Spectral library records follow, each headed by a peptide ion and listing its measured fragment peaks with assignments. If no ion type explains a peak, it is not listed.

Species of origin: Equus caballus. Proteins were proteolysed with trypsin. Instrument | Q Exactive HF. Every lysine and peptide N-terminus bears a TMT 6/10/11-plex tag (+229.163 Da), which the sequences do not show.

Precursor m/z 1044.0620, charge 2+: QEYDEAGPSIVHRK
230.170 100 cleaved tag
330.233 31 a1
358.228 60 b1
376.275 38 y1
459.276 17 a2
487.271 61 b2
515.350 8 y2-NH3
532.376 16 y2
597.369 8 y9(2+)
622.339 8 a3
650.334 17 b3
652.408 18 y3-NH3
661.890 23 y10(2+)
669.435 20 y3
751.477 8 y4-NH3
765.360 92 b4
768.503 14 y4
800.935 6 y12(2+)
801.436 6 y12(2+) M+1
856.432 11 b13(2+)
866.406 6 a5
881.586 7 y5
894.403 39 b5
937.444 7 a6
965.439 23 b6
1022.462 20 b7
1035.061 23 precursor-H2O(2+)
1035.556 83 precursor-NH3(2+)
1048.646 7 y7-NH3
1065.672 18 y7
1105.667 10 y8-NH3
1122.693 32 y8
1176.704 7 y9-NH3
1193.730 35 y9
1206.547 8 b9
1304.761 7 y10-H2O
1305.752 12 y10-NH3
1319.629 8 b10
1322.773 58 y10
1418.698 11 b11
1437.800 17 y11
1555.755 7 b12
1600.863 22 y12
1712.873 10 y13-NH3
1729.899 24 y13
Confidence: confident, 99%

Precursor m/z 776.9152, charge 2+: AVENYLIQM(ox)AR
112.087 2 Imm-R-NH3
136.076 13 Imm-Y
158.092 6 y1-NH3
175.119 17 y1
229.130 4 y2-NH3
230.170 52 cleaved tag
246.156 7 y2
273.212 11 a1
301.207 21 b1
372.280 5 a2
400.275 10 b2
457.252 3 y4-CH4SO
501.323 3 a3
529.318 8 b3
570.336 3 y5-CH4SO
643.361 15 b4
683.419 2 y6-CH4SO
744.922 100 precursor-CH4SO(2+)
806.424 20 b5
846.482 3 y7-CH4SO
919.508 19 b6
960.524 6 y8-CH4SO
1004.596 2 a7
1032.592 9 b7
1089.568 8 y9-CH4SO
1160.649 4 b8
1188.635 8 y10-CH4SO
Confidence: confident, 99%